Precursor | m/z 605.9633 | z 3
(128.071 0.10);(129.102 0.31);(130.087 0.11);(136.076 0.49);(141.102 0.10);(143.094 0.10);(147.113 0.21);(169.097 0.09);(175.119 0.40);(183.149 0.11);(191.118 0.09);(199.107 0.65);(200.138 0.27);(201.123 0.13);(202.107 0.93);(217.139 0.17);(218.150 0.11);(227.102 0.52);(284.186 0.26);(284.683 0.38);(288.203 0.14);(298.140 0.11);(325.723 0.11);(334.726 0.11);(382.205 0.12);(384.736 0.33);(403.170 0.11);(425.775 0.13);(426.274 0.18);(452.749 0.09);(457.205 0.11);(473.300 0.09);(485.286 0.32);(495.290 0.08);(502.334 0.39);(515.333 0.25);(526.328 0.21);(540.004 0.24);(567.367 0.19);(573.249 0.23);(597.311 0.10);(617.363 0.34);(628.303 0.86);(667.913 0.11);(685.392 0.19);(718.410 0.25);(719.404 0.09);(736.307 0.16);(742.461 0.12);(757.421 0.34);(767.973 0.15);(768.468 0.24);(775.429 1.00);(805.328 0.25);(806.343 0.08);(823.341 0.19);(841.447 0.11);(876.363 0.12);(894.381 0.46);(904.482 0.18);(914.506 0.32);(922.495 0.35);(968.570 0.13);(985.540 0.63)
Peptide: KEEADYSAFGTDTLIR
Est. probability: 0.99
Theoretical neutral mass: 1814.8687 Da
Error: -0.3 ppm
Matched intensity: 35%
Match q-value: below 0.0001
Precursor neutral mass: 1814.868 Da
Annotation: 775.43 y7 | 136.08 Imm-Y | 894.38 b8 | 175.12 y1 | 502.33 y4 | 922.50 y8 | 617.36 y5 | 757.42 y7-H2O | 718.41 y6 | 805.33 b7-H2O | 573.25 b5 | 823.34 b7 | 904.48 y8-H2O | 736.31 b6 | 288.20 y2 | 876.36 b8-H2O | 403.17 b7-H2O(2+) | 452.75 y8-H2O(2+)

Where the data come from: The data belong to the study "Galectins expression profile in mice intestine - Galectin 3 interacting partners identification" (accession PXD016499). The sample was taken from Mus musculus. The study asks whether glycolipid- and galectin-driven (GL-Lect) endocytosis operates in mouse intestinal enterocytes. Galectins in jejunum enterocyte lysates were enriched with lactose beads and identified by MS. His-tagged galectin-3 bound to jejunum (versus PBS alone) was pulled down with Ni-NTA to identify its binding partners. Sample conditions: strain: C57BL/6; material: jejunum enterocytes. enzyme=trypsin. Fragment ions were generated by HCD.